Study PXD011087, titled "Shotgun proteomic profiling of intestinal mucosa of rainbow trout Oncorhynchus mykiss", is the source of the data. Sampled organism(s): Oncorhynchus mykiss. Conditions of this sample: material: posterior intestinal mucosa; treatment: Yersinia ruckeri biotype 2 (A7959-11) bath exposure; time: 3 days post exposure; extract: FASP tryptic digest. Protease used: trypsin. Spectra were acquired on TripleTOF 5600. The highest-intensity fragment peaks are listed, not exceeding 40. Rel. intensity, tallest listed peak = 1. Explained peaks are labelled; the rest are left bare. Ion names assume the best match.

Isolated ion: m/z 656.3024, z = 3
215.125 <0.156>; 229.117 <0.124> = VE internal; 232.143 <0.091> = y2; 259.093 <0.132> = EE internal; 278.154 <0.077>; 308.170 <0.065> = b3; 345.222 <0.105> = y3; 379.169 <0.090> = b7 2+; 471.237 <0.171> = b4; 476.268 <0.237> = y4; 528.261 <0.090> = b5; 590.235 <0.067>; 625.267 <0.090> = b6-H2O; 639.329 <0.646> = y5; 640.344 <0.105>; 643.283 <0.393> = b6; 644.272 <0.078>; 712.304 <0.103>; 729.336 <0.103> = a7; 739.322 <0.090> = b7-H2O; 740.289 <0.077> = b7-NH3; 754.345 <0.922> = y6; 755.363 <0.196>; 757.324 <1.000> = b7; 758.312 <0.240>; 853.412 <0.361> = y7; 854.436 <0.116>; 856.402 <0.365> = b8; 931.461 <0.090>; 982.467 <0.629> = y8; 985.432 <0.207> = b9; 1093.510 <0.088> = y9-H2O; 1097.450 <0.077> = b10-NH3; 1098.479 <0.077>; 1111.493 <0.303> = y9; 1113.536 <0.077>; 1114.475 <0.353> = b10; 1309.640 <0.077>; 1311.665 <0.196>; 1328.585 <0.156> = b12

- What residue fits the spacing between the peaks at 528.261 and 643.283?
  Gap: 115.022 | Match: aspartate (D) | Residue mass: 115.027

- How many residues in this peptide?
  A total of 17 residues.

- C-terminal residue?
  Arginine, R.

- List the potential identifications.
  HGLYGDNVEEVDYMIGR (confidence 99%)

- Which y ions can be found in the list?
  y2, y3, y4, y5, y6, y7, y8 and y9.